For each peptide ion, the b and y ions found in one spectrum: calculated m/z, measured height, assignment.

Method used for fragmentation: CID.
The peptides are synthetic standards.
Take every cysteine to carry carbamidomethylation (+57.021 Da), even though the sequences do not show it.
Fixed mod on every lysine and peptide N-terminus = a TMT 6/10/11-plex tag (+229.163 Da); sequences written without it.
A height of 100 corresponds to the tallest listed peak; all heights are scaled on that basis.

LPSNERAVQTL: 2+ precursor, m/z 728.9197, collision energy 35
<pre>
343.254(32) (b(1))
344.211(4) (y(6)++)
463.766(5) (b(6)++)
499.285(2) (b(7)++)
527.339(1) (b(3))
548.819(4) (b(8)++)
557.796(1) (y(10)++)
612.849(15) (b(9)++)
641.382(9) (b(4))
663.372(12) (b(10)++)
687.415(8) (y(6))
770.425(6) (b(5))
816.457(1) (y(7))
930.500(1) (y(8))
1017.532(2) (y(9))
1096.631(5) (b(8))
1114.585(100) (y(10))
1224.690(1) (b(9))
</pre>

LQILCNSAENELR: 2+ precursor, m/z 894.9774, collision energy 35
<pre>
288.203(24) (y(2))
343.254(42) (b(1))
417.246(3) (y(3))
471.313(100) (b(2))
531.289(45) (y(4))
584.397(71) (b(3))
659.825(1) (y(11)++)
660.331(9) (y(5))
697.481(69) (b(4))
723.854(1) (y(12)++)
731.368(16) (y(6))
818.400(25) (y(7))
857.512(32) (b(5))
932.443(30) (y(8))
971.555(25) (b(6))
1058.587(24) (b(7))
1092.474(77) (y(9))
1129.624(20) (b(8))
1205.558(92) (y(10))
1258.666(44) (b(9))
1318.642(51) (y(11))
1372.709(10) (b(10))
1446.701(53) (y(12))
1501.752(36) (b(11))
1614.836(19) (b(12))
</pre>

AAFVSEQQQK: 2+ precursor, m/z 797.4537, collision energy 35
<pre>
301.207(16) (b(1))
372.244(37) (b(2))
376.276(22) (y(1))
488.767(2) (y(6)++)
504.334(22) (y(2))
519.313(63) (b(3))
618.381(61) (b(4))
632.393(23) (y(3))
647.354(2) (y(9)++)
705.413(20) (b(5))
760.451(42) (y(4))
834.456(31) (b(6))
889.494(18) (y(5))
962.514(26) (b(7))
976.526(100) (y(6))
1075.594(51) (y(7))
1090.573(18) (b(8))
1218.632(24) (b(9))
1222.663(36) (y(8))
1293.700(30) (y(9))
</pre>